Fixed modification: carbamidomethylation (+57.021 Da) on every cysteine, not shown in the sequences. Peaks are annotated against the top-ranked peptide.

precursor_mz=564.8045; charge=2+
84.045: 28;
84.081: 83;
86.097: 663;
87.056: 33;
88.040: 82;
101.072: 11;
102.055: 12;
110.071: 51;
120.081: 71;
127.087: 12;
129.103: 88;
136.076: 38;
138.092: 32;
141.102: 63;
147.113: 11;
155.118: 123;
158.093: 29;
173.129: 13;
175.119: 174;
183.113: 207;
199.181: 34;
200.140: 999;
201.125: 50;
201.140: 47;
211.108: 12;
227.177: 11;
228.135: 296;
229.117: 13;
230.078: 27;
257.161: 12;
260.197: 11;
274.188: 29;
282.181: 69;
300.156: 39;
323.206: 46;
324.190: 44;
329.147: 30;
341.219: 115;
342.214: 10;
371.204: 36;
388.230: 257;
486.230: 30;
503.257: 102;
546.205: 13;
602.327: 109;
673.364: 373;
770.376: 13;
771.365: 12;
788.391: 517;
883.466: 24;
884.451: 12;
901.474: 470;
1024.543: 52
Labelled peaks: 86.10 Imm-L/I | 87.06 a1 | 88.04 Imm-D | 158.09 y1-NH3 | 175.12 y1 | 199.18 int(LL-CO) | 200.14 a2 | 201.13 int(LD-CO) | 211.11 b2-NH3 | 227.18 int(LL) | 228.14 b2 | 229.12 int(LD) | 230.08 int(DN) | 257.16 y2-NH3 | 274.19 y2 | 300.16 int(LDA) | 323.21 b3-H2O | 324.19 b3-NH3 | 329.15 int(VDN) | 341.22 b3 | 371.20 y3-NH3 | 388.23 y3 | 486.23 y4-NH3 | 503.26 y4 | 602.33 y5 | 673.36 y6 | 770.38 y7-H2O | 771.37 y7-NH3 | 788.39 y7 | 883.47 y8-H2O | 884.45 y8-NH3 | 901.47 y8
Putative peptide: NLLDAVDNVR 99%
Monoisotopic mass: 1127.5935 Da
Error: +0.9 ppm
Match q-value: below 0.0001
Neutral mass: 1127.594 Da
Stretches of unproven order: N1-L2

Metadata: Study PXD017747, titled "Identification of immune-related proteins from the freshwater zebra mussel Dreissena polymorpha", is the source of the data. Origin (species): Dreissena polymorpha. Protease: trypsin. Measured on Q Exactive HF.